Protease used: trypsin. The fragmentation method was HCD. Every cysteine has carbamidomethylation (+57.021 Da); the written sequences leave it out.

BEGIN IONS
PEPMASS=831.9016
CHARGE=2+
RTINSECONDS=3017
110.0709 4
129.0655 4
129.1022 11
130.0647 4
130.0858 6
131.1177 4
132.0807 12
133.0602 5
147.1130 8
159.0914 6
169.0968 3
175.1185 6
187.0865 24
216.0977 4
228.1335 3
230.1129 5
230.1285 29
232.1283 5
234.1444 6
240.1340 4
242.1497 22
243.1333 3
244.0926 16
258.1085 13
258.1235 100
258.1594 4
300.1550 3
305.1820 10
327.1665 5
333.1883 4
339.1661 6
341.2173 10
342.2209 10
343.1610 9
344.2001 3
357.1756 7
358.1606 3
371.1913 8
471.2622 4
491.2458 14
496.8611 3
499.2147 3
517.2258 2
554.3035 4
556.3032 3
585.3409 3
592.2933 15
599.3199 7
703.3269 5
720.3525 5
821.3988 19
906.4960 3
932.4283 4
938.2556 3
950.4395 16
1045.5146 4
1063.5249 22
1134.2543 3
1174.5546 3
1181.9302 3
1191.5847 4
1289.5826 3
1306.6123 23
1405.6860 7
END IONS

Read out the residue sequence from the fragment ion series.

For precursor m/z 831.9016 and charge 2+: neutral mass 1661.789 Da.

The y series goes from the C-terminus, and its starting value is water plus a proton (19.018):
y1 147.1130: +128.0952 = K
y2 234.1444: +87.0314 = S
y3 305.1820: +71.0376 = A
y(n) 491.2458: +186.0638 = a gap that fits W, or A + D, or E + G (order open)
y(n) 592.2933: +101.0475 = T
y(n) 720.3525: +128.0592 = Q
y(n) 821.3988: +101.0463 = T
y(n) 950.4395: +129.0407 = E
y(n) 1063.5249: +113.0854 = L/I
y(n) 1191.5847: +128.0598 = Q
y(n) 1306.6123: +115.0276 = possibly D
y(n) 1405.6860: +99.0737 = V
End of the y ladder to MH+: 257.11 = a gap that fits A + W, or E + Q (order open)

From these steps alone: [257.11 Da]V[115.0276 Da]QLETQT[186.0638 Da]ASK. L stands for leucine or isoleucine, which have the same mass.

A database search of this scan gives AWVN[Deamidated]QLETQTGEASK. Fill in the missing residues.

257.11: AW, 257.116 by calculation
115.0276: N[Deamidated], 115.027 by calculation
186.0638: GE, 186.064 by calculation
The peptide's calculated mass is 1661.790 Da.

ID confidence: confident
Peak labels: b2 (258.1235) | a2 (230.1285) | y12 (1306.6123) | internal QL (242.1497) | y10 (1063.5249) | y8 (821.3988) | y9 (950.4395) | internal N[Deamidated]Q (244.0926) | y6 (592.2933) | y5 (491.2458) | internal GEA (258.1085) | y1-H2O (129.1022) | y3 (305.1820) | internal VN[Deamidated]Q (343.1610) | internal QLE (371.1913) | y1 (147.1130) | internal N[Deamidated]QL (357.1756) | y13 (1405.6860) | immonium W (159.0914) | y2 (234.1444) | y1-NH3 (130.0858) | y7-NH3 (703.3269) | y7 (720.3525) | internal TQ (230.1129) | y11 (1191.5847) | internal N[Deamidated]Q-CO (216.0977) | y9-H2O (932.4283) | y10-H2O (1045.5146) | internal LE (243.1333) | y11-NH3 (1174.5546) | y12-NH3 (1289.5826)